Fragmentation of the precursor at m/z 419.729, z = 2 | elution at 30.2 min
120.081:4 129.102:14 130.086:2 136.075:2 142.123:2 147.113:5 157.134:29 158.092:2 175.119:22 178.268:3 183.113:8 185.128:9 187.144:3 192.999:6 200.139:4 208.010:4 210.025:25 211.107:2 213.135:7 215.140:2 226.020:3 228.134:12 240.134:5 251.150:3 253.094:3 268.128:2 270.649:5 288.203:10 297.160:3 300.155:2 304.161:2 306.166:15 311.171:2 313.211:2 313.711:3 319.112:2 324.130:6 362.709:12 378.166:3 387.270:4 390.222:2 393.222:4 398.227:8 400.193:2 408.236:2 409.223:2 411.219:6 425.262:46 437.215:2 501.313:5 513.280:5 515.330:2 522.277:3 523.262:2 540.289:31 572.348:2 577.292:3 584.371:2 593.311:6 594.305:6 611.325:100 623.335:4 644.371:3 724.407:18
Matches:
1. (carb)-AIADHIR: probable, 85%
2. another sequence or form: outside chance, 15%
Chemical formula: C35H59N13O11; Theoretical neutral mass: 837.4457 Da; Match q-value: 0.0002; Organism: Mus musculus; Precursor neutral mass: 837.443 Da
Peak identities:
* 157.134 = internal IA-CO
* 158.092 = y1-NH3+
* 175.119 = y1+
* 185.128 = internal IA
* 200.139 = a2+
* 228.134 = b2+
* 251.150 = internal HI
* 253.094 = internal DH
* 270.649 = y4++
* 288.203 = y2+
* 297.160 = y5-H2O++
* 300.155 = internal IAD
* 306.166 = y5++
* 324.130 = internal ADH
* 362.709 = y6++
* 408.236 = y3-NH3+
* 411.219 = p-NH3++
* 425.262 = y3+
* 437.215 = internal IADH
* 522.277 = y4-H2O+
* 523.262 = y4-NH3+
* 540.289 = y4+
* 593.311 = y5-H2O+
* 594.305 = y5-NH3+
* 611.325 = y5+
* 724.407 = y6+

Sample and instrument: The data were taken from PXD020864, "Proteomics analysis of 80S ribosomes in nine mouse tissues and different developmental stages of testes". The sample originates from Mus musculus. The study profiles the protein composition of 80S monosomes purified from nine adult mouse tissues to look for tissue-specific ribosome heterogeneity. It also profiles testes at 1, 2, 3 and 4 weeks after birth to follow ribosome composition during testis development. Proteolytic enzyme: trypsin. Run on Orbitrap Fusion Lumos, fragmented with HCD.